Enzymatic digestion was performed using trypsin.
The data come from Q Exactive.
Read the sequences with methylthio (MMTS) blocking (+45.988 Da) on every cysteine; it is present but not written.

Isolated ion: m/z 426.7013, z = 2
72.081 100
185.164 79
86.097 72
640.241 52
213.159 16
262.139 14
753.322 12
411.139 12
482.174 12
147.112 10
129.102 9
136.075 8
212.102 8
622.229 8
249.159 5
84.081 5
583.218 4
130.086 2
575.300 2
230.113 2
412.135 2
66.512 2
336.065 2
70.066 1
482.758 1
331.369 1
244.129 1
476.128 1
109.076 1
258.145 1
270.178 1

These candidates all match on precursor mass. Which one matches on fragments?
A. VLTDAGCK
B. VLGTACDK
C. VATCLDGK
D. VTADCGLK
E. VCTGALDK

Final answer: B, VLGTACDK. Match counts for b and y ions: 4 for A, 9 for B, 2 for C, 2 for D and 3 for E.

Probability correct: 0.99
Ions assigned: Imm-V (72.08); Imm-K-NH3 (84.08); Imm-L/I (86.10); y1-H2O (129.10); y1-NH3 (130.09); y1 (147.11); a2 (185.16); internal-GTA-H2O (212.10); b2 (213.16); internal-GTA (230.11); y2-H2O (244.13); y2 (262.14); b3 (270.18); internal-ACD (336.07); y3 (411.14); y4 (482.17); y5 (583.22); y6-H2O (622.23); y6 (640.24); y7 (753.32)